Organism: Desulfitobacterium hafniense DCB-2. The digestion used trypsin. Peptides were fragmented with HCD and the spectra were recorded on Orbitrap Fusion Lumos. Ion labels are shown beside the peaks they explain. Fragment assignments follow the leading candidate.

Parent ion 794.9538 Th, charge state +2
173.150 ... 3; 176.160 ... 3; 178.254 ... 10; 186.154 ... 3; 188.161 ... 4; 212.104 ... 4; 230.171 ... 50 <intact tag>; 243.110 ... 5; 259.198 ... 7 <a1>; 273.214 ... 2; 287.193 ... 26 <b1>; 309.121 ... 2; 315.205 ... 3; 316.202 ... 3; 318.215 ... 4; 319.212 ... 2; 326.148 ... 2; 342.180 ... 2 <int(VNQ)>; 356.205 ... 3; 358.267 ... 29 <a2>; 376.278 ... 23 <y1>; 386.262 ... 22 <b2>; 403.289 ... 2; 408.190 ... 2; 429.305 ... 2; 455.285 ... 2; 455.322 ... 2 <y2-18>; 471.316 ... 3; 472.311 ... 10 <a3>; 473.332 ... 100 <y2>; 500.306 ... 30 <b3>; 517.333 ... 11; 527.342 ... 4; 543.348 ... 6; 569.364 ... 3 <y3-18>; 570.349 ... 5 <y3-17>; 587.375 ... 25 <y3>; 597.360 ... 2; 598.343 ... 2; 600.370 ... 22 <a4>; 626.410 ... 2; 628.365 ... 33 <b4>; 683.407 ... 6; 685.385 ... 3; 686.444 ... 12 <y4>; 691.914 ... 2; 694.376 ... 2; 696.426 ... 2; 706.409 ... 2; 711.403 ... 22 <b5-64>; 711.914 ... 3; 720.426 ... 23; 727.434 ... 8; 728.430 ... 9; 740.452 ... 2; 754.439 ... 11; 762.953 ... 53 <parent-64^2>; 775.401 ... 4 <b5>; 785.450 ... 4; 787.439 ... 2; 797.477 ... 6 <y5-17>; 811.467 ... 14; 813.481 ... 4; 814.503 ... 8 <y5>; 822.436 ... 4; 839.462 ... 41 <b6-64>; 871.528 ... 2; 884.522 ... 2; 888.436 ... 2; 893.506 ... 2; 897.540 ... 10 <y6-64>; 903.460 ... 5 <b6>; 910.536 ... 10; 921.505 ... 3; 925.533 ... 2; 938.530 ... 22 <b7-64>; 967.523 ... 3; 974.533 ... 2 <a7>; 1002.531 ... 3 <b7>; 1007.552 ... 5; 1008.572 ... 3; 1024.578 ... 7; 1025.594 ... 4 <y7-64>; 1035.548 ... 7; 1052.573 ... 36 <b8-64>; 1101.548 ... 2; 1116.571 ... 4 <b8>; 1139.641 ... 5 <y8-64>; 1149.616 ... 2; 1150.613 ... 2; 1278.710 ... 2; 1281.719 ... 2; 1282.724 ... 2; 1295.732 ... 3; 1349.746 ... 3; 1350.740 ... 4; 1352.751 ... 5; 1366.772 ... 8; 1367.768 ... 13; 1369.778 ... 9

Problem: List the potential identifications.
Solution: {"[+229.1629]-GVNQM[+15.9949]QVNPK[+229.1629]": "firm, 99%"}

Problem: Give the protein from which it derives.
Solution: Type II secretion system protein E (Dhaf_3555, B8FQB2), residues 369 to 378.

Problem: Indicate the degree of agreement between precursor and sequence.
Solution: The calculated m/z comes out at 794.9477, for an error of +7.7 ppm.

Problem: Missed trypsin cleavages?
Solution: The peptide contains none.